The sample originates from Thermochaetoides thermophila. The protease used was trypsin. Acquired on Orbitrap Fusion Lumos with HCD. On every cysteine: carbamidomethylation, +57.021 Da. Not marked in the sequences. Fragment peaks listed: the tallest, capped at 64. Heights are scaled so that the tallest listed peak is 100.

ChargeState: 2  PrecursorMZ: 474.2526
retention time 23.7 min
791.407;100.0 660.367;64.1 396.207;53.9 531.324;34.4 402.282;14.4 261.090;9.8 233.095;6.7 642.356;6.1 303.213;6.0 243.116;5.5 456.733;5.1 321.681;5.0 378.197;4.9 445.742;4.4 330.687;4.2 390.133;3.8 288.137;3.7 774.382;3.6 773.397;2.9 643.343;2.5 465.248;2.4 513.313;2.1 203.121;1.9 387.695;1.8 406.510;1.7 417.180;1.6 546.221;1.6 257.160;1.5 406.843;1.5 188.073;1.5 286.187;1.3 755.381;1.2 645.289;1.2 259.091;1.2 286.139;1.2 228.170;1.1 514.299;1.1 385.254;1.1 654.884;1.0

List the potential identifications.
GVMEEVKR
Posterior probability: 0.99

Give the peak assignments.
228.170 (internal VK), 233.095 (internal ME-CO), 257.160 (y4-H2O++), 259.091 (internal EE), 261.090 (internal ME), 286.187 (y2-NH3), 288.137 (b3), 303.213 (y2), 321.681 (y5-H2O++), 330.687 (y5++), 385.254 (y3-NH3), 387.695 (y6-NH3++), 390.133 (internal MEE), 396.207 (y6++), 402.282 (y3), 417.180 (b4), 445.742 (y7++), 465.248 (precursor-H2O++), 513.313 (y4-H2O), 514.299 (y4-NH3), 531.324 (y4), 546.221 (b5), 642.356 (y5-H2O), 643.343 (y5-NH3), 645.289 (b6), 660.367 (y5), 755.381 (b7-H2O), 774.382 (y6-NH3), 791.407 (y6)

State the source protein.
Sensitive to high expression protein 9, mitochondrial (CTHT_0037090, G0S7P7, Chaetomium thermophilum), residues 389 to 396.

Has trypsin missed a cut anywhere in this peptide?
Uncut after K7; total 1.